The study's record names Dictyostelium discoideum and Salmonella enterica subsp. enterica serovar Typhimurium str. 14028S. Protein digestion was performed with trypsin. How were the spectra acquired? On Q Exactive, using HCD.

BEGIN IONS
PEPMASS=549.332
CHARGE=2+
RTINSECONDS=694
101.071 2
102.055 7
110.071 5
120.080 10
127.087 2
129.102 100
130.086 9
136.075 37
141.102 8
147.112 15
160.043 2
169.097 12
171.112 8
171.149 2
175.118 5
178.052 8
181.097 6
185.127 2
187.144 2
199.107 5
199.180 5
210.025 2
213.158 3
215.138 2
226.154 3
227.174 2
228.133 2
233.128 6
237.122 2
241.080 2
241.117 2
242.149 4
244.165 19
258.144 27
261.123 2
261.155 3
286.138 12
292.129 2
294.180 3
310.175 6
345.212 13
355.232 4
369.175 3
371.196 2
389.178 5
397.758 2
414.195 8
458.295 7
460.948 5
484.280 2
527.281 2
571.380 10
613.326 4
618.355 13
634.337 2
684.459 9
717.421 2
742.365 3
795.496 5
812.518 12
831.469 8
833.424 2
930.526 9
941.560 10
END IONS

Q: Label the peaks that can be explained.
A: 147.112 (y1+ +K); 244.165 (y2+ +P); 345.212 (y3+ +T); 458.295 (y4+ +I); 571.380 (y5+ +I); 684.459 (y6+ +I); 812.518 (y7+ +Q); 941.560 (y8+ +E); 286.138 (b2+ +[Carbamidomethyl]-VE); 414.195 (b3+ +Q); 527.281 (b4+ +I); 130.086 (y1-NH3+); 226.154 (y2-H2O+); 795.496 (y7-NH3+); 397.758 (y7-H2O++); 129.102 (a1+); 258.144 (a2+); 171.112 (TP-CO internal); 181.097 (TP-H2O internal); 187.144 (IT-CO internal); 199.107 (TP internal); 199.180 (II-CO internal); 215.138 (IT internal); 227.174 (II internal); 242.149 (QI internal); 355.232 (QII internal); 101.071 (imm(Q)); 102.055 (imm(E))

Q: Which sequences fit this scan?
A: [Carbamidomethyl]-VEQIIITPK
How sure: 0.85
Alternative assignments: none in contention

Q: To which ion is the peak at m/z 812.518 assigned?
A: Peak m/z 812.518 -> y7+: the last 7 residues (QIIITPK), charge 1+.

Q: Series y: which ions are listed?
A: y1, y2, y3, y4, y5, y6, y7 and y8.

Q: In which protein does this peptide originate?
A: NPC1 protein (npcA, Q9TVK6, Dictyostelium discoideum), residues 478 to 486.